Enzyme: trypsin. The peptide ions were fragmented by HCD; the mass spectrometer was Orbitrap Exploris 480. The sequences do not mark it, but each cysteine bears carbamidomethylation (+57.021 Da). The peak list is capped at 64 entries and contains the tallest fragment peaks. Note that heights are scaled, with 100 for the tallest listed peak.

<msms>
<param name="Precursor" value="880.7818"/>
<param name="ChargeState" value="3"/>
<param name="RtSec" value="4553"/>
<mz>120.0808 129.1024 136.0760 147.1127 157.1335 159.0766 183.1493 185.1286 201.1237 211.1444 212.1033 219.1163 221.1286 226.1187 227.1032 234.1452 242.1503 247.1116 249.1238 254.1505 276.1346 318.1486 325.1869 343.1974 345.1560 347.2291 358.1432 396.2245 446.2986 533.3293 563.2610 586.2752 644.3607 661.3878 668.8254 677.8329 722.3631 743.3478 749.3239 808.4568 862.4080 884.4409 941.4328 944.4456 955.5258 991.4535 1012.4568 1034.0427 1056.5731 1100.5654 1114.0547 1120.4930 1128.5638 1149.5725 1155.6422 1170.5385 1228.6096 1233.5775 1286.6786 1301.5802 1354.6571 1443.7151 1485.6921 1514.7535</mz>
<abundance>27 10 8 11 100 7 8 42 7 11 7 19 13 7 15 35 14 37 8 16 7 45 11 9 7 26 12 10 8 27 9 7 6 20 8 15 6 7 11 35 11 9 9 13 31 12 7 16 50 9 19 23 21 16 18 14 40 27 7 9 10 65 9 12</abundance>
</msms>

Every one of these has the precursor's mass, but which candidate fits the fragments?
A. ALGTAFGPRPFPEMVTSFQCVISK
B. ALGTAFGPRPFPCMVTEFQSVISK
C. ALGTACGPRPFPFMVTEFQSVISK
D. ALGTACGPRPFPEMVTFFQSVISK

Choice D (ALGTACGPRPFPEMVTFFQSVISK).

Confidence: 0.99
Explained peaks:
120.0808: imm(F)
129.1024: y1-H2O
147.1127: y1
157.1335: a2
159.0766: int(GT)
185.1286: b2
201.1237: int(VT)
221.1286: int(TF-CO)
227.1032: int(PE)
234.1452: y2
242.1503: b3
249.1238: int(TF)
276.1346: int(FQ)
325.1869: b4-H2O
343.1974: b4
347.2291: y3
358.1432: int(PEM)
396.2245: b5-H2O
446.2986: y4
533.3293: y5
644.3607: y6-NH3
661.3878: y6
668.8254: b13-H2O++
677.8329: b13++
743.3478: b14++
808.4568: y7
884.4409: b9
955.5258: y8
1034.0427: y18++
1056.5731: y9
1100.5654: a11
1114.0547: y19++
1128.5638: b11
1149.5725: y20++
1155.6422: y10
1228.6096: y22++
1286.6786: y11
1354.6571: b13
1485.6921: b14